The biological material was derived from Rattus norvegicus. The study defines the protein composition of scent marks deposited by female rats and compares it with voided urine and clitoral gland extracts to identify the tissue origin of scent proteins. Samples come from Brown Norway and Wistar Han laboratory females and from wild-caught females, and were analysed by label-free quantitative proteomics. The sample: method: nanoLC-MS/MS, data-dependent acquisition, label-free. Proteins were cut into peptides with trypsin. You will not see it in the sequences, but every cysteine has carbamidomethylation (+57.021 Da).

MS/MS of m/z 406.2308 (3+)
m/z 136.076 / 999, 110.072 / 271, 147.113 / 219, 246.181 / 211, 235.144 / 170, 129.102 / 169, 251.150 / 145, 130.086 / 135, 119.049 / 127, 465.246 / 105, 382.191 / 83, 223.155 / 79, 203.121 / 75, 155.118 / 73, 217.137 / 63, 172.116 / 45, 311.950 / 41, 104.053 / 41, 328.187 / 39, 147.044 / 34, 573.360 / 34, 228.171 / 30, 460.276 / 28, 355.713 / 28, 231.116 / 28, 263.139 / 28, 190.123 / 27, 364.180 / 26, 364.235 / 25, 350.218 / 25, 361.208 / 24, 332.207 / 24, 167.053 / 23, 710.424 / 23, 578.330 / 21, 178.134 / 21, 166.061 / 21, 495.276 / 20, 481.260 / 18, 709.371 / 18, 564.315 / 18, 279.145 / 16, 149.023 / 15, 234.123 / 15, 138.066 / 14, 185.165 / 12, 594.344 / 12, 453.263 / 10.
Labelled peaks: y1+ = 147.113, y2+ = 246.181, y3+ = 361.208, y4+ = 460.276, y5+ = 573.360, y6+ = 710.424, y6++ = 355.713, b2+ = 263.139, y1-H2O+ = 129.102, y1-NH3+ = 130.086, y2-H2O+ = 228.171, a2+ = 235.144, VM-CO internal = 203.121, IH-CO internal = 223.155, VM internal = 231.116, IH internal = 251.150, LVN[+0.9840] internal = 328.187, HLV internal = 350.218, IHL internal = 364.235, MIH internal = 382.191, HLVN[+0.9840] internal = 465.246, VMIH internal = 481.260, MIHL internal = 495.276, Imm-M = 104.053, Imm-H = 110.072, Imm-Y = 136.076
Proposed sequence: YVMIHLVN[+0.9840]VK
Match confidence: 99%
Modified residues: deamidation on N8 | Elemental formula: C57H93N13O14S | Mass error: +1.6 ppm | Intensity explained: 82% | Protein's organism: Rattus norvegicus